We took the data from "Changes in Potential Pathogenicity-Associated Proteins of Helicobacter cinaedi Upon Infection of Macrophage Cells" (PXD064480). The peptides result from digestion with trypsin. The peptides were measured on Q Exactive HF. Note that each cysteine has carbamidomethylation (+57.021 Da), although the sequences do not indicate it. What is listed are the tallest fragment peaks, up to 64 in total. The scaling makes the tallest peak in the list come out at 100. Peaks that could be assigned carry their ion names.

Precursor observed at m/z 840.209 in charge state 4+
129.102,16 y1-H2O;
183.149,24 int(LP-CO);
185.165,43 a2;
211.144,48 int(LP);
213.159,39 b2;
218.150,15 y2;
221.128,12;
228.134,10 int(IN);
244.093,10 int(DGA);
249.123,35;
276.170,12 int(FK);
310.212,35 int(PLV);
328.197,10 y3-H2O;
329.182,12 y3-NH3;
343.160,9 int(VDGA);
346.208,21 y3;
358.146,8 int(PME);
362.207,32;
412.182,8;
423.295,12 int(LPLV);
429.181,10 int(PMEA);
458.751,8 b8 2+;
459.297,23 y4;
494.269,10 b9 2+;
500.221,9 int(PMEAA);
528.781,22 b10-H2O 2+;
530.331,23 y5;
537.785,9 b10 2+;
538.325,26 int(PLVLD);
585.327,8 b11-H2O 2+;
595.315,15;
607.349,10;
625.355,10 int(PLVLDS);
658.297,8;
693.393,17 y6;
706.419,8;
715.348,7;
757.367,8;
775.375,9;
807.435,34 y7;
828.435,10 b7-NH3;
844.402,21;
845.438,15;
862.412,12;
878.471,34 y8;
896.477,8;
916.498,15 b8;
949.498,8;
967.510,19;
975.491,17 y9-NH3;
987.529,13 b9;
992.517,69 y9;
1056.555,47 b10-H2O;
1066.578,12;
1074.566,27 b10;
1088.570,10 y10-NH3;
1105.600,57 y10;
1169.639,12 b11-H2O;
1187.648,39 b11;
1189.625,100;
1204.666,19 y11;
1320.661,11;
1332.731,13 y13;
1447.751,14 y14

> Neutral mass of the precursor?
By the relation M = (m/z − 1.00728) × 4, M is 3356.807 Da.

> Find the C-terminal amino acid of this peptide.
K, that is, lysine.

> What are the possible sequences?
{"IVFKPMEAASLPLVLDSVDGAVINANYALQAK": 0.99}

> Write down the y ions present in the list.
y2, y3, y4, y5, y6, y7, y8, y9, y10, y11, y13 and y14.

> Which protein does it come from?
Lipoprotein (HCBAA847_2157, A0AAI8QI34), residues 181 to 212.

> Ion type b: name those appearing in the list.
b2, b8, b9, b10 and b11.

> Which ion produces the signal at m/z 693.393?
m/z 693.393 is assigned as y6, that is, the last 6 residues (YALQAK), charge 1+.